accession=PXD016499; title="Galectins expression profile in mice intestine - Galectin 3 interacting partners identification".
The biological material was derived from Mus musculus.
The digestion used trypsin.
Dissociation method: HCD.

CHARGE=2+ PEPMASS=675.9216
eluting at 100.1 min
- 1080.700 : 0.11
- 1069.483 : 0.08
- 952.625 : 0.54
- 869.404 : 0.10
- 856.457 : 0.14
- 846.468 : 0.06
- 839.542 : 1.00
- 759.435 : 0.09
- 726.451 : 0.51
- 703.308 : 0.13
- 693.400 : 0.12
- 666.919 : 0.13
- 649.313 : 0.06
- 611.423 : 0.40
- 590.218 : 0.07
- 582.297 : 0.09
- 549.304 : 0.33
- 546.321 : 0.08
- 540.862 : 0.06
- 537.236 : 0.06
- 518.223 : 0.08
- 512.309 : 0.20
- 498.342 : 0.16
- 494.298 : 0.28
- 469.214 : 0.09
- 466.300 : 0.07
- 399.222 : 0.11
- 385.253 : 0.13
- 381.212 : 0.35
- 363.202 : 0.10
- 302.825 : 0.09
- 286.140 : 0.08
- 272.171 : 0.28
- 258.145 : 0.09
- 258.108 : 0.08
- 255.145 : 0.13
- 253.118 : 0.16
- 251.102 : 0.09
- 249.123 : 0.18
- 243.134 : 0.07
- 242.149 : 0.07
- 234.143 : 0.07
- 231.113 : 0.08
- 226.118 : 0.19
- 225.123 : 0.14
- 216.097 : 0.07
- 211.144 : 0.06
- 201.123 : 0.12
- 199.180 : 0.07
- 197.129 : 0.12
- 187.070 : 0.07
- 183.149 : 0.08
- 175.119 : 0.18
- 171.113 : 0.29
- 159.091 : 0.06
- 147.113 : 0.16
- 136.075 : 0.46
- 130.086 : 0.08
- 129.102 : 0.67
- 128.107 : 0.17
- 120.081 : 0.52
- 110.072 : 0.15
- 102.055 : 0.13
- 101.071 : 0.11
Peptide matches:
- (+42.01)-LDKIIDLIIPR [fairly confident]
Theoretical neutral mass: 1349.8282 Da
Precursor error: +0.3 ppm
Explained intensity: 46%
Protein match: Delta-1-pyrroline-5-carboxylate synthase (Aldh18a1, Q9Z110)
Position in protein: 548-558
Species: Mus musculus
Precursor neutral mass: 1349.829 Da
Residues the ladder does not order: L1-D2
Marked peaks: 128.107 (a1) | 175.119 (y1) | 183.149 (internal-IP-CO) | 211.144 (internal-IP) | 243.134 (a2) | 253.118 (b2-H2O) | 255.145 (y2-NH3) | 272.171 (y2) | 381.212 (b3-H2O) | 385.253 (y3) | 399.222 (b3) | 494.298 (b4-H2O) | 498.342 (y4) | 512.309 (b4) | 540.862 (y9++) | 611.423 (y5) | 666.919 (prec-H2O++) | 726.451 (y6) | 839.542 (y7) | 952.625 (y8) | 1080.700 (y9)